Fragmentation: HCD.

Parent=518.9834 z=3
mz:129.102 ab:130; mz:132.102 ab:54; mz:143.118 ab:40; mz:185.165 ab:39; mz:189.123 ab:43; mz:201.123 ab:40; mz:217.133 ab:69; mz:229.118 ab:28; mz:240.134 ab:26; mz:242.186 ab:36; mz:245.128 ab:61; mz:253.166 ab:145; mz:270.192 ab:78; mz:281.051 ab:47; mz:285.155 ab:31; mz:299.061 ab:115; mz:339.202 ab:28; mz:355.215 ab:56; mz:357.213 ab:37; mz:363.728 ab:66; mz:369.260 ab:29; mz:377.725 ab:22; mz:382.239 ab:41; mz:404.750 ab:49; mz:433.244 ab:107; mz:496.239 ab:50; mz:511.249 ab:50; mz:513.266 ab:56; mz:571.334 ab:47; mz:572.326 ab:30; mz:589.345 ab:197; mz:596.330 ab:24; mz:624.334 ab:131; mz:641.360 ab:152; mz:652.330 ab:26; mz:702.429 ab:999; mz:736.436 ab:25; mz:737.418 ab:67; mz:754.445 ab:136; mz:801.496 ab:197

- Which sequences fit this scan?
  1. LKDLGNLVLRPFGL (confidence 99%)

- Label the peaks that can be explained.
  132.102 y_1, 189.123 y_2, 433.244 y_4, 589.345 y_5, 702.429 y_6, 801.496 y_7, 242.186 b_2, 357.213 b_3, 641.360 b_6, 754.445 b_7, 377.725 b_7^2, 339.202 b_3-H2O, 624.334 b_6-NH3, 736.436 b_7-H2O, 737.418 b_7-NH3, 201.123 DL-CO internal, 217.133 PF-CO internal, 229.118 DL internal, 245.128 PF internal, 270.192 LR internal, 285.155 LGN internal, 369.260 VLR internal

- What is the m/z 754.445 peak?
  m/z 754.445 is due to b_7, that is, the first 7 residues (LKDLGNL), charge 1+.